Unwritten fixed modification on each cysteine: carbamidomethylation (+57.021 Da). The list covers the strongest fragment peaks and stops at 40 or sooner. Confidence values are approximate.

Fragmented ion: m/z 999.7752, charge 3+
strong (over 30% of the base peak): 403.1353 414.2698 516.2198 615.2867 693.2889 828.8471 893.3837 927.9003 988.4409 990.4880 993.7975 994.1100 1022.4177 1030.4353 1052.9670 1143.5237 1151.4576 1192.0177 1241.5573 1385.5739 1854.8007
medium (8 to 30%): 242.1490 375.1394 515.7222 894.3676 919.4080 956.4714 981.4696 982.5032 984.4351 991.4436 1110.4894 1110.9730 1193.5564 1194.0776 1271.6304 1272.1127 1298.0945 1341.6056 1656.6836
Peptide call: EGGHIVYDHLPTPSSPHESENEECVR + a sodium ion in place of a proton (+21.982 Da) (site open) [0.40]
Ion assignments:
1022.4177 → y8+
1151.4576 → y9+
1385.5739 → y11+
693.2889 → y11++
1656.6836 → y14+
828.8471 → y14++
1854.8007 → y16+
927.9003 → y16++
984.4351 → y17++
1052.9670 → y18++
1110.4894 → y19++
1192.0177 → y20++
1241.5573 → y21++
1298.0945 → y22++
403.1353 → b4+
516.2198 → b5+
615.2867 → b6+
893.3837 → b8+
1030.4353 → b9+
515.7222 → b9++
1143.5237 → b10+
1341.6056 → b12+
988.4409 → b18++
375.1394 → a4+
994.1100 → precursor-NH3+++

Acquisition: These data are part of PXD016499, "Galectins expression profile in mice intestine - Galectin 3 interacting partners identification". The sample was prepared from Mus musculus. Experimental condition: strain: C57BL/6; material: jejunum enterocytes. The protease used was trypsin. Dissociation method: HCD.